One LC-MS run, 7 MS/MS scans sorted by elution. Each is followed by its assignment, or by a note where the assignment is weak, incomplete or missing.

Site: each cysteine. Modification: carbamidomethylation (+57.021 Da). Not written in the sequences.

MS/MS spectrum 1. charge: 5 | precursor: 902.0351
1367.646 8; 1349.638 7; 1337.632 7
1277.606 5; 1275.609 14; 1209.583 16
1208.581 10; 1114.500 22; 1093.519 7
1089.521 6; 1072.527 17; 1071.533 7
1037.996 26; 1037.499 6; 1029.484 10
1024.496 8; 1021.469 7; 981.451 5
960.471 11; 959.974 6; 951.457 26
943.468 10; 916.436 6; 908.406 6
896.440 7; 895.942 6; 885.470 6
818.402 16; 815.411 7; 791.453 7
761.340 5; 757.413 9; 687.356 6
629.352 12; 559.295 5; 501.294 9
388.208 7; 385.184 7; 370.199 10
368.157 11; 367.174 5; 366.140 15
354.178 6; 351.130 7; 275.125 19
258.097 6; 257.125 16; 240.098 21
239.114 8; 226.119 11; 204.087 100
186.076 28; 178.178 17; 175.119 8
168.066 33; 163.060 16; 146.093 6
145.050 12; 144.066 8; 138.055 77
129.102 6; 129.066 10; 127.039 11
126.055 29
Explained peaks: 175.12 is y1, 559.30 is y4, 687.36 is y5, 815.41 is y6, 943.47 is y7, 1072.53 is y8, 1209.58 is y9, 1337.63 is y10, 1038.00 is y16++, 275.13 is b2, 388.21 is b3, 501.29 is b4, 629.35 is b5, 757.41 is b6, 885.47 is b7, 895.94 is b14++, 959.97 is b15++, 1024.50 is b16++, 1029.48 is y16-NH3++, 1093.52 is y17-NH3++, 370.20 is b3-H2O, 951.46 is b15-NH3++, 354.18 is int. QQP, 385.18 is int. QQQ, 896.44 is b14++ iso1, 960.47 is b15++ iso1
First choice: HHLLQQQQQQQHQQQQ[Deamidated]QQQPQQQQQQHQ[Deamidated]QQQQQQR - 0.15; else HHLLQQQQQQQ[Deamidated]HQQQQQQQPQQQQQQHQ[Deamidated]QQQQQQR - 0.10; else HHLLQQQQQQ[Deamidated]QHQQQQQQQPQQQQQQHQ[Deamidated]QQQQQQR - 0.10; else HHLLQQQQQQQHQ[Deamidated]QQQQQQPQQQQQQHQ[Deamidated]QQQQQQR - 0.10

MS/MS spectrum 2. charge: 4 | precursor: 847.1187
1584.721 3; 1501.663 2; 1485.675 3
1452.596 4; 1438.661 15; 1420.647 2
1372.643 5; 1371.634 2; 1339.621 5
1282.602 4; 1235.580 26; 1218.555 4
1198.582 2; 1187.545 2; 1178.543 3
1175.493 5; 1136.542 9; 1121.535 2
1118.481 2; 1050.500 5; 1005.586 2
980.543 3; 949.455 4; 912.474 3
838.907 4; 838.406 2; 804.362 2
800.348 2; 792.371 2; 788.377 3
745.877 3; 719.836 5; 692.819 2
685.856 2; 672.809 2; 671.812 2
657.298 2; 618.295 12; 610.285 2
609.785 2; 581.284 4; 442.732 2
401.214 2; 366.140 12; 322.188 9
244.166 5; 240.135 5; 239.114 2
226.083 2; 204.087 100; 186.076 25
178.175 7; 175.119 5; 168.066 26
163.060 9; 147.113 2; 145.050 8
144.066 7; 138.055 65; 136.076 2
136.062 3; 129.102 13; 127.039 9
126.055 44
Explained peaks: 175.12 is y1, 800.35 is y8, 1118.48 is y12, 1175.49 is y13, 1452.60 is y16, 1339.62 is b14-H3PO4, 136.08 is immonium Y
First choice: S[Phospho]SGPYGGGGQYFAKPRNQGGYGGSSSSSSYGSGR via the M+1 peak - 0.30; else SS[Phospho]GPYGGGGQYFAKPRNQGGYGGSSSSSSYGSGR via the M+1 peak - 0.10; else SSGPYGGGGQY[Phospho]FAKPRNQGGYGGSSSSSSYGSGR via the M+1 peak - 0.10; else SSGPY[Phospho]GGGGQYFAKPRNQGGYGGSSSSSSYGSGR via the M+1 peak - 0.10

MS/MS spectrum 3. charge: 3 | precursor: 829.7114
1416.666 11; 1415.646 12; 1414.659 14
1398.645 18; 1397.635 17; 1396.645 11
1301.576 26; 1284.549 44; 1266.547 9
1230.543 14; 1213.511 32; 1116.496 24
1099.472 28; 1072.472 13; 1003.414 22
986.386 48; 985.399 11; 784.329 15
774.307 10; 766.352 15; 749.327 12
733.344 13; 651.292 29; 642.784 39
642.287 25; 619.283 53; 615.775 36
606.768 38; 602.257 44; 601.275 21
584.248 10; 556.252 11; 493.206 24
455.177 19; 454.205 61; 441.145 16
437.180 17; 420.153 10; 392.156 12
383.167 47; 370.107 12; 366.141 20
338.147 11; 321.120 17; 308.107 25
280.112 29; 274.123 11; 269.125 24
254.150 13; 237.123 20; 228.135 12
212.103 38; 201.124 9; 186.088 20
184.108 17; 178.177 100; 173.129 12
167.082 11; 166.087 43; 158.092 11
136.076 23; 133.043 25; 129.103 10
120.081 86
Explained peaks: 166.09 is y1, 237.12 is y2, 619.28 is y6, 766.35 is y7, 1003.41 is b9, 1116.50 is b10, 1230.54 is b11, 615.78 is b11++, 1301.58 is b12, 651.29 is b12++, 1414.66 is b13, 602.26 is y6-NH3, 749.33 is y7-NH3, 212.10 is b2-H2O, 784.33 is b7-NH3, 985.40 is b9-H2O, 986.39 is b9-NH3, 493.21 is b9-H2O++, 1099.47 is b10-NH3, 1213.51 is b11-NH3, 606.77 is b11-H2O++, 1284.55 is b12-NH3, 642.29 is b12-H2O++, 642.78 is b12-NH3++, 1396.65 is b13-H2O, 1397.64 is b13-NH3, 158.09 is int. NA-CO, 186.09 is int. NA, 228.14 is int. IN, 269.13 is int. PNG, 274.12 is int. IC, 280.11 is int. CF-CO, 308.11 is int. CF, 383.17 is int. PNGN, 454.21 is int. PNGNA, 455.18 is int. CFF, 120.08 is immonium F, 133.04 is immonium C(cam), 1398.65 is b13-NH3 iso1
First choice: QTFTGHESDINAICFFPNGNAF - 0.90

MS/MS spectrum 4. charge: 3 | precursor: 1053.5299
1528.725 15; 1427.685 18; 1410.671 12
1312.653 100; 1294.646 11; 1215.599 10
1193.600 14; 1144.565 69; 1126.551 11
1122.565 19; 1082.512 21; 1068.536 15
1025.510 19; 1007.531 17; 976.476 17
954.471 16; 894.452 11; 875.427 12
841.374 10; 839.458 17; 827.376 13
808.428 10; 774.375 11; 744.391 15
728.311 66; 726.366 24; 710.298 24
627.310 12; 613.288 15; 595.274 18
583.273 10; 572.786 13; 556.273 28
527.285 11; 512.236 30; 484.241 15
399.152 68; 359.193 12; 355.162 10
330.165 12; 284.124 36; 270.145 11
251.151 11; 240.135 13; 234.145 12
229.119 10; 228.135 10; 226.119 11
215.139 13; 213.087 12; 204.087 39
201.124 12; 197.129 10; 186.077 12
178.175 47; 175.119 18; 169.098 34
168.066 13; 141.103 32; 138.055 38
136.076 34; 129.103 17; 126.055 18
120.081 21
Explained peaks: 556.27 is y5, 627.31 is y6, 774.38 is y7, 875.43 is y8, 976.48 is y9, 1144.57 is y11, 572.79 is y11++, 1215.60 is y12, 1312.65 is y13, 1427.69 is y14, 1528.73 is y15, 359.19 is b4, 744.39 is b8, 1126.55 is y11-H2O, 1294.65 is y13-H2O, 240.14 is b3-H2O, 527.29 is b6-H2O, 839.46 is b9-H2O, 270.15 is int. PAT, 284.12 is int. PAD, 330.17 is int. DLT, 399.15 is int. PADD, 512.24 is int. PADDL, 613.29 is int. PADDLT, 120.08 is immonium F, 136.08 is immonium Y
First choice: GSITSVQAIYVPADDLTDPAPATTFAHLDAT - 0.90

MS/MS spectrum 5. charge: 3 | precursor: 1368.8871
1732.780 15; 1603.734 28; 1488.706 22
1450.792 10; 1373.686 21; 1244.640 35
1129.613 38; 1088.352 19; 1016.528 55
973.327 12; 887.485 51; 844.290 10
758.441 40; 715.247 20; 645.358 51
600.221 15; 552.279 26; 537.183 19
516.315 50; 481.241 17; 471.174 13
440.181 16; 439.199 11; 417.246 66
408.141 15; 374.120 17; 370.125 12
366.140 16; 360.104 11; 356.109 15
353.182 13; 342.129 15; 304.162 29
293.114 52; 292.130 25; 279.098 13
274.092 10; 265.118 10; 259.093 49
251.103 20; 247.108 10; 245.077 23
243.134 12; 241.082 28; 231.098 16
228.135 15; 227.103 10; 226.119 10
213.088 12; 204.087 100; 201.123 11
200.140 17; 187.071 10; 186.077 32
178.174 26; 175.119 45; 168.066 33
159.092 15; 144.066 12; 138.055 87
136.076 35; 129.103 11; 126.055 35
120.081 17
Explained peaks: 175.12 is y1, 304.16 is y2, 417.25 is y3, 516.32 is y4, 645.36 is y5, 758.44 is y6, 887.49 is y7, 1016.53 is y8, 1129.61 is y9, 1244.64 is y10, 1373.69 is y11, 1488.71 is y12, 1603.73 is y13, 1732.78 is y14, 292.13 is b2, 439.20 is b3, 342.13 is int. PED, 356.11 is int. EDE-H2O, 360.10 is int. EDD, 374.12 is int. EDE, 471.17 is int. EPED, 715.25 is int. PEDEED, 120.08 is immonium F, 136.08 is immonium Y
First choice: YQFVTEPEDEEDEEDEEEEEDDEDLEELEVLER via the M+1 peak - 0.40; else YQ[Deamidated]FVTEPEDEEDEEDEEEEEDDEDLEELEVLER - 0.40

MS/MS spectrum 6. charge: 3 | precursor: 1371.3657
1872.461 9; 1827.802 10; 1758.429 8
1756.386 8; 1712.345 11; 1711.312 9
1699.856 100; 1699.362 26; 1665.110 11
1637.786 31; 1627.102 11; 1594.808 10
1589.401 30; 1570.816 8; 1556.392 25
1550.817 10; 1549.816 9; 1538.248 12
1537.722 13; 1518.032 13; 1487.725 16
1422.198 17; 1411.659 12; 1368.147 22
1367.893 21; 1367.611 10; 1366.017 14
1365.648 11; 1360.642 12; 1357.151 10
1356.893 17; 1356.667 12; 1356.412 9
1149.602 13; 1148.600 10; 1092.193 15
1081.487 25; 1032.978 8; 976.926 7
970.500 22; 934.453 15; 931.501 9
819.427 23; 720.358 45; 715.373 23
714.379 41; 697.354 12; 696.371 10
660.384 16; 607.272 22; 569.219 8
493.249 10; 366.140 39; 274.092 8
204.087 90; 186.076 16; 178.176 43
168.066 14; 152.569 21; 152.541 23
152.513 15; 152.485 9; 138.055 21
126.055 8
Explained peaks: 1356.67 is y11, 1422.20 is y25++, 1487.73 is y26++, 1538.25 is y27++, 1594.81 is y28++, 1699.86 is y30++, 1756.39 is y31++, 714.38 is b7, 696.37 is b7-H2O, 697.35 is b7-NH3
First choice: NGSITQIPILTMPN[Deamidated]DDITHPIPDLTGYITEGQIYVDR - 0.25; else NGSITQIPILTMPNDDITHPIPDLTGYITEGQIYVDR[Deamidated] - 0.20

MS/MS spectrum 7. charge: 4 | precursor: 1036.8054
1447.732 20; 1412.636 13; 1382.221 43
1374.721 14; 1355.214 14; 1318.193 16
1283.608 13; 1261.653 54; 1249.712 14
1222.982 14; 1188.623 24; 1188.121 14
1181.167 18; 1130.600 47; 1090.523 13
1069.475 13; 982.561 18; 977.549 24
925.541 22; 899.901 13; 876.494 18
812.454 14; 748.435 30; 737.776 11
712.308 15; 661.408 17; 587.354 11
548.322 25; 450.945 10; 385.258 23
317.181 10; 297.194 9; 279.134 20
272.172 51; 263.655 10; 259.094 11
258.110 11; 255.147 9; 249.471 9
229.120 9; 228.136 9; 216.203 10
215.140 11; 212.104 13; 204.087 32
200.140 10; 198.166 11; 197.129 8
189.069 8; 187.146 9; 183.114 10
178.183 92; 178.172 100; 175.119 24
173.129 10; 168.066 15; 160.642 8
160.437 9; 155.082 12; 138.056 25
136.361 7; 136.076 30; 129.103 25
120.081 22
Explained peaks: 175.12 is y1, 272.17 is y2, 385.26 is y3, 548.32 is y4, 661.41 is y5, 748.44 is y6, 876.49 is y7, 977.55 is y8, 1130.60 is y20++, 1188.12 is y21++, 1261.65 is y22++, 1318.19 is y23++, 1382.22 is y25++, 1447.73 is y26++, 812.45 is b8, 925.54 is b9, 982.56 is b10, 1249.71 is b13, 255.15 is y2-NH3, 1374.72 is y12-H2O, 155.08 is int. GP, 189.07 is int. MG, 212.10 is int. GPG, 229.12 is int. VE, 120.08 is immonium F, 136.08 is immonium Y, 1188.62 is y21++ iso1
First choice: TGKPLSVELGPGIMGAIFDGIQ[Deamidated]RPLSDISSQTQSIYIPR via the M+1 peak - 0.45; else TGKPLSVELGPGIMGAIFDGIQRPLSDISSQ[Deamidated]TQSIYIPR via the M+1 peak - 0.45

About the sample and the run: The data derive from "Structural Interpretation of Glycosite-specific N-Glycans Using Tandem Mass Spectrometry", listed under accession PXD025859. The study develops StrucGP, an algorithm for interpreting site-specific N-glycan structures on intact glycopeptides from tandem mass spectra. Intact glycopeptides from mouse brain, Drosophila cells and a mixture of four standard glycoproteins were analysed, using different combinations of desalting and enrichment columns and exoglycosidase digestions (sialidase, fucosidase, hexosaminidase, galactosidase) to validate the structure assignments. Recorded for this sample: organism: Mus musculus; material: brain; treatment: untreated; extract: MAX glycopeptide enrichment. The digest was prepared with trypsin. The instrument in this experiment was Orbitrap Fusion Lumos; ions were fragmented by HCD.